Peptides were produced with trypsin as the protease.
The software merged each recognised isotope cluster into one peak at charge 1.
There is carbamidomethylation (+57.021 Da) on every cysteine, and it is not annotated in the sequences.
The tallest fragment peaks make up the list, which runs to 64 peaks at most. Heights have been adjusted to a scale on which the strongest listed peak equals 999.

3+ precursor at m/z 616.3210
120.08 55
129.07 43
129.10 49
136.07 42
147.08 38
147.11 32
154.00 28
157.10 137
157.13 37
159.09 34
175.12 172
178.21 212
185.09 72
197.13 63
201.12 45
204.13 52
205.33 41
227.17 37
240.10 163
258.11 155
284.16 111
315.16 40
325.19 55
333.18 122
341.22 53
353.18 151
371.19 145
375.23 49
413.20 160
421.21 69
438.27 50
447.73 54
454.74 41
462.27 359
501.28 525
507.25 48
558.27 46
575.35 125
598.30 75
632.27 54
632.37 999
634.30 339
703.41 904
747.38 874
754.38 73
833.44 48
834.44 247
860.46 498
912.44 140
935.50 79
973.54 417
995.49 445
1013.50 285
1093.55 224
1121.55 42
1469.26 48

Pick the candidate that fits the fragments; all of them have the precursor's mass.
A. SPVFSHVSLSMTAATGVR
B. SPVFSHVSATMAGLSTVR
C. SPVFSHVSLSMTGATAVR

Result: B, SPVFSHVSATMAGLSTVR. Matched b and y ions per candidate: 6 for A, 16 for B and 6 for C.

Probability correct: 99%
Matched peaks: 632.37 -> y6, 703.41 -> y7, 995.49 -> b10-H2O, 462.27 -> y4, 1013.50 -> b10, 834.44 -> y8, 1093.55 -> y11, 175.12 -> y1, 912.44 -> b9, 157.10 -> a2, 575.35 -> y5, 284.16 -> b3, 935.50 -> y9, 754.38 -> b7, 185.09 -> b2, 421.21 -> b8++, 197.13 -> internal PV, 120.08 -> imm F, 447.73 -> b9-H2O++, 375.23 -> y3, 507.25 -> b10++, 201.12 -> internal LS, 129.07 -> internal AG